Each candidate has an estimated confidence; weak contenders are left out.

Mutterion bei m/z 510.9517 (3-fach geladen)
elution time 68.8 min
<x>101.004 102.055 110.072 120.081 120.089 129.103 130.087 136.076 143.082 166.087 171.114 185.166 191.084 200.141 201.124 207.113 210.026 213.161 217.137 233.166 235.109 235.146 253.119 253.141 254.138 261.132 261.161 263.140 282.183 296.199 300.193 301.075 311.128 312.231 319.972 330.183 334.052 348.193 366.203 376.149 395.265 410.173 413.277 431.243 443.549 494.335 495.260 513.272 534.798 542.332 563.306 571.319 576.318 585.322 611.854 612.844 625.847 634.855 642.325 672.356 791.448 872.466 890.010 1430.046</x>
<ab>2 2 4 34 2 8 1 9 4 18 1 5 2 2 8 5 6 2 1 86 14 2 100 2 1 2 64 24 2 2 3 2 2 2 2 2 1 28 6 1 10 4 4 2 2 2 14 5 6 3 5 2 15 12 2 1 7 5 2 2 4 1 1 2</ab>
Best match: KTLQALEFHTVPF
P(correct): 55%
Precursor neutral mass: 1529.833 Da
Marked peaks:
120.08  immonium F
263.14  y2+
166.09  y1+
576.32  b10-H2O++
495.26  y8++
585.32  b10++
625.85  b11-H2O++
534.80  b9++
634.86  b11++
110.07  immonium H
542.33  b5+
102.06  immonium E

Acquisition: Sample source (organism): Homo sapiens. The sample: material: tracheal aspirate; clinical group: intubated premature infant with lung injury. Proteolysis was carried out with trypsin. Fragmentation was carried out by HCD, with Q Exactive as the instrument.